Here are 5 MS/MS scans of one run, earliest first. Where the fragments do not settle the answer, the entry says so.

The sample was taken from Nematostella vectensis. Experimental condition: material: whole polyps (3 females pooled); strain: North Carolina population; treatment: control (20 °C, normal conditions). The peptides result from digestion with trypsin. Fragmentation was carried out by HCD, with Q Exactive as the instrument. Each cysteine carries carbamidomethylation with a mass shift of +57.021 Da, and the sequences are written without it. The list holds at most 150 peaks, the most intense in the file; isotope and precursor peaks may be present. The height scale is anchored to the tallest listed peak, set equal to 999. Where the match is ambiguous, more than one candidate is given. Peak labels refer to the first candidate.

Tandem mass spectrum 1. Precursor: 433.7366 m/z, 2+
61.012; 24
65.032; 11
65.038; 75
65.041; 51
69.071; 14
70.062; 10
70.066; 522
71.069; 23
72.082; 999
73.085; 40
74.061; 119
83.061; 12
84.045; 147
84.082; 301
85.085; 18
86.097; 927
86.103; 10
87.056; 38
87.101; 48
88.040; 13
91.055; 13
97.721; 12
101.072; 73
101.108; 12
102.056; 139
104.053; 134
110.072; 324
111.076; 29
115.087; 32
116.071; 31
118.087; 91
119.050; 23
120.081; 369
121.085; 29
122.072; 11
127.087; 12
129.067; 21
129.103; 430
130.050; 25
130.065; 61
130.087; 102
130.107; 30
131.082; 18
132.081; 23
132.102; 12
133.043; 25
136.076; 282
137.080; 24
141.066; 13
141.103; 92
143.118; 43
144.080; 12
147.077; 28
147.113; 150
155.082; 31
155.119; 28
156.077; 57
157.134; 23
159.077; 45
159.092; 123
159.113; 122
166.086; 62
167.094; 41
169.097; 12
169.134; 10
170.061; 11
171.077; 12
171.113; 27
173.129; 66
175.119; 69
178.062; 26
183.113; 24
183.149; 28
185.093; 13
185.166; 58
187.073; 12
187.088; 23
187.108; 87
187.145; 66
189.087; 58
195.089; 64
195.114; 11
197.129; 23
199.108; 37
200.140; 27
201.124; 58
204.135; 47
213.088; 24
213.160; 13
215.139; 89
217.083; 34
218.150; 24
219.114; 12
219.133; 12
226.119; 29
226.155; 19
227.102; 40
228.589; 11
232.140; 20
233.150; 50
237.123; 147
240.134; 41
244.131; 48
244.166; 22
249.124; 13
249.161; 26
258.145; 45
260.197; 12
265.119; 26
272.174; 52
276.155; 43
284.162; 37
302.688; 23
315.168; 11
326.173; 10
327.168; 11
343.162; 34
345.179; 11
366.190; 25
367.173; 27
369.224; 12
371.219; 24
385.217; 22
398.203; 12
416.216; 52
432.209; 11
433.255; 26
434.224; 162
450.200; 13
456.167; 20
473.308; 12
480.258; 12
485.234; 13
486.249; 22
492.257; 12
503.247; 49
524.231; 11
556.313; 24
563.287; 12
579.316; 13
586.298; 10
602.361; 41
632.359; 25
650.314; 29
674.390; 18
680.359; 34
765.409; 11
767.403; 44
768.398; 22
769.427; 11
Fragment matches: -
Ranking: no reliable match

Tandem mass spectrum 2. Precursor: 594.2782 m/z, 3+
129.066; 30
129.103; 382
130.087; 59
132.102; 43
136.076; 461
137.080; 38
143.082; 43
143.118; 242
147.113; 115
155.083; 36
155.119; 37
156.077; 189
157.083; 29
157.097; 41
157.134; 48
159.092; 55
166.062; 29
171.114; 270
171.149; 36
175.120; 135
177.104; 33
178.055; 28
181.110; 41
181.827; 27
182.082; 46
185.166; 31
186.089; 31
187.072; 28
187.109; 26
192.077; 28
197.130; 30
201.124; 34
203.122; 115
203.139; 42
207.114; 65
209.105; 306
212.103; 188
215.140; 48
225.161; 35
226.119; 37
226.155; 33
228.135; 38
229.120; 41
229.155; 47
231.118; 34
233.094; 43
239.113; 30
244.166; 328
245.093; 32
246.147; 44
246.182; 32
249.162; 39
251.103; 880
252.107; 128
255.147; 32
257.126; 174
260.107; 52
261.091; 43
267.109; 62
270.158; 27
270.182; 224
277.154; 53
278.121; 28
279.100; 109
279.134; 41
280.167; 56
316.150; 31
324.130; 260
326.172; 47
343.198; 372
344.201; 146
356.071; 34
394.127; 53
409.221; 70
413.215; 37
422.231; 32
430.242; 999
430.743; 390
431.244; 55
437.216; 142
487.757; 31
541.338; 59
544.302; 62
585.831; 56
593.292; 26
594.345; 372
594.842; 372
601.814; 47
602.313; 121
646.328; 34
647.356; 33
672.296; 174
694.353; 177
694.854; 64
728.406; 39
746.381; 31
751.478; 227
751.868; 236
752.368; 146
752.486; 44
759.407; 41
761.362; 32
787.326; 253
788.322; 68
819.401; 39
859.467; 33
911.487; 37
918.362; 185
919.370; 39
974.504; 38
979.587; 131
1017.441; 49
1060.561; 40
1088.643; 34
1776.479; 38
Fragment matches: y1 (175.120) | y8++ (430.242) | y9 (974.504) | y9++ (487.757) | y10++ (544.302) | y11++ (601.814) | y13++ (694.353) | y14++ (751.868) | b2 (279.100) | b3 (394.127) | b2-H2O (261.091) | a2 (251.103) | int(IDP) (326.172) | imm Y (136.076) | imm Y M+1 (137.080) | a2 M+1 (252.107) | y8++ M+1 (430.743) | y8++ M+2 (431.244) | y13++ M+1 (694.854) | y14++ M+1 (752.368)
Ranking:
1. DYDGQDIDPSAVSSRR (0.90)
Mods: none
Mass error: +5.8 ppm
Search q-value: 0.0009
Stretches of unproven order: D1-Y2, G4-Q5, P9-R15

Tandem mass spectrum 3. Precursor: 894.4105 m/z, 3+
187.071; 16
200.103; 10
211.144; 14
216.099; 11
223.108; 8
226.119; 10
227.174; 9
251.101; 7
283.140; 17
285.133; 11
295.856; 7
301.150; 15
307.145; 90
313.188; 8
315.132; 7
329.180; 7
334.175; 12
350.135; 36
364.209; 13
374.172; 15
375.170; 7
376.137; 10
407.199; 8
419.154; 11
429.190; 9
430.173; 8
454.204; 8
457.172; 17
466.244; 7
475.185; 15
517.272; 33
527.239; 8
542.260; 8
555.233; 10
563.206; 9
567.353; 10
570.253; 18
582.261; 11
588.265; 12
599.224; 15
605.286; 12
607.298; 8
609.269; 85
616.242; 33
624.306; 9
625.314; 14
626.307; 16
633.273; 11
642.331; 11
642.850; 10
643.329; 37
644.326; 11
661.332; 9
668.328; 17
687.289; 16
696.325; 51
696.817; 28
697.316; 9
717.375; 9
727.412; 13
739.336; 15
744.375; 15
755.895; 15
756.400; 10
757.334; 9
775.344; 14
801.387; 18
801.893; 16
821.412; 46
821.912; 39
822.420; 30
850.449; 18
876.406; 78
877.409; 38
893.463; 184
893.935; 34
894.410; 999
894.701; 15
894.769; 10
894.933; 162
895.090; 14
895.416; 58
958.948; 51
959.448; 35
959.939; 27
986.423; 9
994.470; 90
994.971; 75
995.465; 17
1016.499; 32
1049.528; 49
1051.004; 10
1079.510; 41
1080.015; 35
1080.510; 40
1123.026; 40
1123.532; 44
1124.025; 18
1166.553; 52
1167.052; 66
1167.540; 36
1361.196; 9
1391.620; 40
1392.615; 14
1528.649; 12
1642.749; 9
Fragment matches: y10++ (642.850) | y12++ (755.895) | y13++ (821.412) | y15++ (958.948) | y16++ (994.470) | y17++ (1051.004) | y18++ (1079.510) | y19++ (1123.026) | y20++ (1166.553) | b2 (187.071) | b3 (350.135) | b4-H2O (419.154) | b6-H2O (563.206) | parent+++ (894.410) | int(SGIA) (329.180) | int(PEPEDK) (696.325) | y12++ M+1 (756.400) | y13++ M+1 (821.912) | y13++ M+2 (822.420) | y15++ M+1 (959.448) | y16++ M+1 (994.971) | y16++ M+2 (995.465) | y18++ M+1 (1080.015) | y18++ M+2 (1080.510) | y19++ M+1 (1123.532) | y19++ M+2 (1124.025) | y20++ M+1 (1167.052)
Ranking:
1. DAYSSGIACDMPEPEDKEELIRR (0.90)
Mods: only the fixed ones
Mass error: -0.5 ppm
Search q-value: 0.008
Stretches of unproven order: D1-A2, C9-D10, P12-E13, P14-R23

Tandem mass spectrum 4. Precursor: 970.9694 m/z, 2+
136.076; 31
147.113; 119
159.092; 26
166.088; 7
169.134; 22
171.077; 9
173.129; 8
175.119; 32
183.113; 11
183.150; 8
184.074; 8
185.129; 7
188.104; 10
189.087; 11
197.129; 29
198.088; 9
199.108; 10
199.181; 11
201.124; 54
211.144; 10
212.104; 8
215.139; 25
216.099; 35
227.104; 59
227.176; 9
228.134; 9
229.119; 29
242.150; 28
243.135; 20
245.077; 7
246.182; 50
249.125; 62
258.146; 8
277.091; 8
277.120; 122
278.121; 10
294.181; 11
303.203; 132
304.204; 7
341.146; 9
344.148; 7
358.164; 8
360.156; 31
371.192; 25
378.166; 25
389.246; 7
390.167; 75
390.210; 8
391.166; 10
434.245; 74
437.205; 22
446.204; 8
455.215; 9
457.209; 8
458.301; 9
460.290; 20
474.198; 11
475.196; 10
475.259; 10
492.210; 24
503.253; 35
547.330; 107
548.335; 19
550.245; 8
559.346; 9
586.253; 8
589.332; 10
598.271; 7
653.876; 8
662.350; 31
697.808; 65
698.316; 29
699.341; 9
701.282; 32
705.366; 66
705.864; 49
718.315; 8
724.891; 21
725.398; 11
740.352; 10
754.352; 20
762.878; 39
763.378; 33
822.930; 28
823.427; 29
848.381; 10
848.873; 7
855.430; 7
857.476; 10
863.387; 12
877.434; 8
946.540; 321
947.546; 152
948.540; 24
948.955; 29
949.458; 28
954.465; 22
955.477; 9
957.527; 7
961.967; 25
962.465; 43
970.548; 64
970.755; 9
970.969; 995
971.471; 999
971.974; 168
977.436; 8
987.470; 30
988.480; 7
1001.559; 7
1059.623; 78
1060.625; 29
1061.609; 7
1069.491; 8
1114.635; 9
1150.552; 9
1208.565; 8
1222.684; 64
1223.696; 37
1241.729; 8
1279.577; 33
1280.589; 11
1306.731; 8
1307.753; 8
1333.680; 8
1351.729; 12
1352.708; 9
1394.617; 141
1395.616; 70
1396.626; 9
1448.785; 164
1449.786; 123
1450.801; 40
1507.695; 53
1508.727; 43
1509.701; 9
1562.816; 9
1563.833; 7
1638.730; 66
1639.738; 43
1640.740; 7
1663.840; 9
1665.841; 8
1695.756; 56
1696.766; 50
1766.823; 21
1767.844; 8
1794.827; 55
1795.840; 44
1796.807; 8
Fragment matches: y1 (147.113) | y2 (246.182) | y3 (303.203) | y4 (434.245) | y5 (547.330) | y6 (662.350) | y8 (954.465) | y9 (1069.491) | y12++ (705.366) | y13++ (762.878) | b2 (189.087) | b9 (987.470) | b10 (1150.552) | b11 (1279.577) | b12 (1394.617) | b12++ (697.808) | b13 (1507.695) | b13++ (754.352) | b14 (1638.730) | b15 (1695.756) | b15++ (848.381) | b16 (1794.827) | y10-NH3 (1208.565) | b2-H2O (171.077) | b8-NH3 (855.430) | a16 (1766.823) | parent-H2O++ (961.967) | parent-NH3++ (962.465) | parent++ (970.969) | int(IDD) (344.148) | int(EDL) (358.164) | imm Y (136.076) | y3 M+1 (304.204) | y5 M+1 (548.335) | b12++ M+1 (698.316) | y12++ M+1 (705.864) | y13++ M+1 (763.378) | y8 M+1 (955.477) | parent++ M+1 (971.471) | parent++ M+2 (971.974) | b9 M+1 (988.480) | b11 M+1 (1280.589) | b12 M+1 (1395.616) | b12 M+2 (1396.626) | b14 M+1 (1639.738) | b14 M+2 (1640.740) | b15 M+1 (1696.766) | b16 M+1 (1795.840)
Ranking:
1. TSIDDALRDYEDLMGVK (0.99)
Mods: none
Mass error: +2.3 ppm
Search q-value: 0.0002
Stretches of unproven order: T1-S2, I3-D4, A6-R8

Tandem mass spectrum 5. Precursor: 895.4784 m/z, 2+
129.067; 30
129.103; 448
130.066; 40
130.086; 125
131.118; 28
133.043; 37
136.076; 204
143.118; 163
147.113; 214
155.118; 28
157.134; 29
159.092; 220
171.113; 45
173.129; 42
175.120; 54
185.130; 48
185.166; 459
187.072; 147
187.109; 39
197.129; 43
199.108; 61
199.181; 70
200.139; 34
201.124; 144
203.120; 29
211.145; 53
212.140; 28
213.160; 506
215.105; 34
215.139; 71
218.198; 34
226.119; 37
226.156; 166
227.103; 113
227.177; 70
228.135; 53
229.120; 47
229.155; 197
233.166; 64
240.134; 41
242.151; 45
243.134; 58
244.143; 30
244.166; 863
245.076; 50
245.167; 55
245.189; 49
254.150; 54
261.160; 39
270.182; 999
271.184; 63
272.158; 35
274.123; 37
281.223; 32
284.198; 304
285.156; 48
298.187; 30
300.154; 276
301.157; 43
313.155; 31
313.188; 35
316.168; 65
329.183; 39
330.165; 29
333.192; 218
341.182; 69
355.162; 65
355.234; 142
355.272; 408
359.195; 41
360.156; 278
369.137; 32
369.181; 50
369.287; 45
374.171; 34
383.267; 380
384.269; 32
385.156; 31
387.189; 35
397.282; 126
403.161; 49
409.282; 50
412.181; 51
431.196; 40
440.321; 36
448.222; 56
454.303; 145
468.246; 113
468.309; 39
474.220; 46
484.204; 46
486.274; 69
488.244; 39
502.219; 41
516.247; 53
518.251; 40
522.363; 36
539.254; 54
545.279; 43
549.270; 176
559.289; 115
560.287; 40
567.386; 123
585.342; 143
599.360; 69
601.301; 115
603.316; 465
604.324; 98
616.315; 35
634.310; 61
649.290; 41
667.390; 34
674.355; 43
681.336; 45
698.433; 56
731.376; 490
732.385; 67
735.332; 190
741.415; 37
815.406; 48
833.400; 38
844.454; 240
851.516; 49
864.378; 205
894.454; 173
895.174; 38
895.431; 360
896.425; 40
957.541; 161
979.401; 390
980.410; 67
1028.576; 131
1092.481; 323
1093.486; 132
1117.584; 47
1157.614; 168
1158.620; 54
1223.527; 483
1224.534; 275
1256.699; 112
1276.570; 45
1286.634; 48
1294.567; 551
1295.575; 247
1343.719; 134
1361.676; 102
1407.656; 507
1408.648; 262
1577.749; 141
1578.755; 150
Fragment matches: y1 (147.113) | y2 (244.166) | y3 (359.195) | y5 (603.316) | y6 (674.355) | y7 (731.376) | y8 (844.454) | y9 (957.541) | y10 (1028.576) | y11 (1157.614) | y12 (1256.699) | y13 (1343.719) | b2 (187.072) | b3 (300.154) | b8 (833.400) | y1-H2O (129.103) | y1-NH3 (130.086) | y2-H2O (226.156) | y3-H2O (341.182) | y4-H2O (488.244) | b5-H2O (516.247) | b8-H2O (815.406) | a3 (272.158) | int(GAP) (226.119) | int(LGA) (242.151) | int(ILG) (284.198) | int(APF) (316.168) | int(AILG) (355.234) | int(PFD) (360.156) | int(SVEA) (387.189) | int(APFD) (431.196) | y2 M+1 (245.167) | b3 M+1 (301.157) | y5 M+1 (604.324) | y7 M+1 (732.385) | y11 M+1 (1158.620)
Ranking:
1. GEIFSVEAILGAPFDPK (0.99)
Mods: none
Mass error: +6.9 ppm
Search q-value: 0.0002
Stretches of unproven order: G1-E2, P13-F14